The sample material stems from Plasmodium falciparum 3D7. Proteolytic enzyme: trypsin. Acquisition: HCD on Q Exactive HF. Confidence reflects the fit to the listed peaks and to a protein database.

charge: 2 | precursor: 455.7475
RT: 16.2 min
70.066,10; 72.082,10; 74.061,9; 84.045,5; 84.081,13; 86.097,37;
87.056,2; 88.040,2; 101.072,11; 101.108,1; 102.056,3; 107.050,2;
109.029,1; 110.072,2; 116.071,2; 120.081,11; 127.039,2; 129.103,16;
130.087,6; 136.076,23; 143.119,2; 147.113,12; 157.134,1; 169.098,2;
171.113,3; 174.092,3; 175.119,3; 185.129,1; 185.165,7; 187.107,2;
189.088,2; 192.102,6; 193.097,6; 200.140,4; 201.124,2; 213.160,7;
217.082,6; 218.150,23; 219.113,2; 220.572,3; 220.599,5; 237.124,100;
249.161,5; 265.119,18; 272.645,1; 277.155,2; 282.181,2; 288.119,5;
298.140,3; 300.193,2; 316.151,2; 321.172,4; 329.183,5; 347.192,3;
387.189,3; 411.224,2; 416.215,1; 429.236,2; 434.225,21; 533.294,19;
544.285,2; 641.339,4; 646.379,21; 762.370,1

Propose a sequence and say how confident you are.
TYIVSEAK - confident, 99%

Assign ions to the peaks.
ion	m/z
imm(V)	72.082
a1+	74.061
imm(E-H2O)	84.045
imm(K-NH3)	84.081
imm(L/I)	86.097
imm(K)	101.108
imm(E)	102.056
y1-H2O+	129.103
y1-NH3+	130.087
imm(Y)	136.076
y1+	147.113
internal VS-H2O	169.098
internal IV-CO	185.165
internal VS	187.107
internal SE-CO	189.088
y2-H2O+	200.140
y2-NH3+	201.124
internal IV	213.160
internal SE	217.082
y2+	218.150
a2+	237.124
internal YI-CO	249.161
b2+	265.119
internal YI	277.155
internal IVS-H2O	282.181
internal SEA	288.119
internal VSE-H2O	298.140
internal IVS	300.193
internal VSE	316.151
y3-H2O+	329.183
y3+	347.192
internal VSEA	387.189
y4-H2O+	416.215
internal IVSE	429.236
y4+	434.225
y5+	533.294
y6+	646.379

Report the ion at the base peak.
The ion observed at m/z 237.124 is a2+. It represents the first 2 residues (TY), charge 1+, minus CO.